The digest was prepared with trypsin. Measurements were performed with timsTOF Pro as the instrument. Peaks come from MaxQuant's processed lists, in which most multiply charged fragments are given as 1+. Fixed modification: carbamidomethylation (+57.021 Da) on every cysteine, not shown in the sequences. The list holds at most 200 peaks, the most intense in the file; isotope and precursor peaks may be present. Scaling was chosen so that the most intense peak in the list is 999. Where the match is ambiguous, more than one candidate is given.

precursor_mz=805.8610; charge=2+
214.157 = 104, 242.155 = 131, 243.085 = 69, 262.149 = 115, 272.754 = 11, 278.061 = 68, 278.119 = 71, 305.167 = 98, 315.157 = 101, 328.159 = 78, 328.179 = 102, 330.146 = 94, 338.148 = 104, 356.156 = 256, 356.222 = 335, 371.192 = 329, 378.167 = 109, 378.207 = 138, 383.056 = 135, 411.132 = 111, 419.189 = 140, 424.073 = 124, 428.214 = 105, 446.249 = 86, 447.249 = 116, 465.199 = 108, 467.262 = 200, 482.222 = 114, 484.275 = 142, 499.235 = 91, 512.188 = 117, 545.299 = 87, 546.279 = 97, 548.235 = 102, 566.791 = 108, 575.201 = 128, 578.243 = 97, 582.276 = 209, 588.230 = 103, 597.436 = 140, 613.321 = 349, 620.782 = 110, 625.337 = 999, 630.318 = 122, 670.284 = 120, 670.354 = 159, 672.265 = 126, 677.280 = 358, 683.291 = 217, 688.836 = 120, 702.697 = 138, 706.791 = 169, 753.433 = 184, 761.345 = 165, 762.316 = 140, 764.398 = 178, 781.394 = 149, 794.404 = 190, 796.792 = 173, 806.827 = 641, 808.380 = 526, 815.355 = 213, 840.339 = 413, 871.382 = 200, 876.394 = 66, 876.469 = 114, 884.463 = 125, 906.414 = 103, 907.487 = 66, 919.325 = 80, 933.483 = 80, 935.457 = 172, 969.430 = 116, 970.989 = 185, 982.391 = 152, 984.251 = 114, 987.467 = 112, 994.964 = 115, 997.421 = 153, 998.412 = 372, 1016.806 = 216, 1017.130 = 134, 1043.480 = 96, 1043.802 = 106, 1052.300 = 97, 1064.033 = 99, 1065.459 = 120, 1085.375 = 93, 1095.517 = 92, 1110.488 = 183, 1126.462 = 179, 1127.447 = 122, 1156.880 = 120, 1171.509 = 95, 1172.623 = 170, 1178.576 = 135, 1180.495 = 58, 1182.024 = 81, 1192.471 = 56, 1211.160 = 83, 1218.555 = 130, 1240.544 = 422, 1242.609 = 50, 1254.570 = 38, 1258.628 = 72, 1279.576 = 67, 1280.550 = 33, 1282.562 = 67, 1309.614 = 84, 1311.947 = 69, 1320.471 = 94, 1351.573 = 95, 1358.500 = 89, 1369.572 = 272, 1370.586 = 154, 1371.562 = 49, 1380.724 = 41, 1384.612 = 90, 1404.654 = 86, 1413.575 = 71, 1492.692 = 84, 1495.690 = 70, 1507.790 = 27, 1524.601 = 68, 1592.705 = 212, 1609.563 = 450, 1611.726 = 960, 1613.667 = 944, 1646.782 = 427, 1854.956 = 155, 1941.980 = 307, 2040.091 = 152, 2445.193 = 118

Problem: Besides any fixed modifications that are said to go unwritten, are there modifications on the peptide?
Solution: Yep: deamidation on N11.

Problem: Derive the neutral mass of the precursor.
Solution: Subtract 1.00728 from the m/z and multiply the result by 2: 1609.707 Da.

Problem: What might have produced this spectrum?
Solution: LQELEGTYEEN(deam)ER [85%]

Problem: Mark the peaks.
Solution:
y10+ 1240.544
y6+ 840.339
y8+ 998.412
y5+ 677.280
b5+ 613.321
b3+ 371.192
y11+ 1369.572
b6+ 670.354
y11+ 13C 1370.586
b4+ 484.275
y3+ 419.189
b2+ 242.155
y9+ 1127.447
y10++ 620.782
a2+ 214.157
y4+ 548.235
y11-H2O+ 1351.573

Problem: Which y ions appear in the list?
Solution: y3, y4, y5, y6, y8, y9, y10 and y11.

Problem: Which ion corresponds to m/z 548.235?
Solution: The peak at m/z 548.235 comes from y4+, that is, the last 4 residues (ENER), charge 1+.

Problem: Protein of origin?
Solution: Laminin subunit beta-2 (LAMB2, P55268), residues 1752 to 1764.

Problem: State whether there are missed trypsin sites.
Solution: No site was missed.